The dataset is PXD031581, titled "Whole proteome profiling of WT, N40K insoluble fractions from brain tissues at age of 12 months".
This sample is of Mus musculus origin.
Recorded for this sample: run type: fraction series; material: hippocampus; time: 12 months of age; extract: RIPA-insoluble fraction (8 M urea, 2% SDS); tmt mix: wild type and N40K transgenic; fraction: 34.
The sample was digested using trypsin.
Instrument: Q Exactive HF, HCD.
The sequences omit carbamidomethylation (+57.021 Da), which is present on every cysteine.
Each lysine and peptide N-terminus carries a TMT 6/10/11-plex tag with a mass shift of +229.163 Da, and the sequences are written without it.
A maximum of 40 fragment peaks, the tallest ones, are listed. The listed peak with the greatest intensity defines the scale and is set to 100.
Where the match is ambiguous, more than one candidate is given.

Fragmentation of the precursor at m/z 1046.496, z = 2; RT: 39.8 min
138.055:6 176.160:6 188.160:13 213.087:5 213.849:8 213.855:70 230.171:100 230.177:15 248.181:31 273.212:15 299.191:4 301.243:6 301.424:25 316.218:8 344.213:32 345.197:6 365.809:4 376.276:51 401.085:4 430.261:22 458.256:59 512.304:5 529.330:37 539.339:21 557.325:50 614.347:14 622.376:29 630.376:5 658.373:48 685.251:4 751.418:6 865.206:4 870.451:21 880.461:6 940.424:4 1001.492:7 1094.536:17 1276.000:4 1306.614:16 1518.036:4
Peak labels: 376.276 y1 +K; 539.339 y2 +Y; 344.213 b1 +N; 458.256 b2 +N; 557.325 b3 +V; 658.373 b4 +T; 870.451 b6 +PD; 1001.492 b7 +M; 622.376 y3-CH4SO; 751.418 y4-CH4SO; 880.461 y5-CH4SO; 316.218 a1; 430.261 a2; 529.330 a3; 630.376 a4; 213.087 int. PD; 230.171 cleaved tag
Candidate: NNVTPDMM[Oxidation]EEM[Oxidation]YK
Posterior probability: 90%
Elemental formula: C82[13C]8H144N18[15N]2O30S3
Intensity explained: 64%
Backbone bonds with an ion: 8 of 12
Organism: Mus musculus
Precursor neutral mass: 2090.977 Da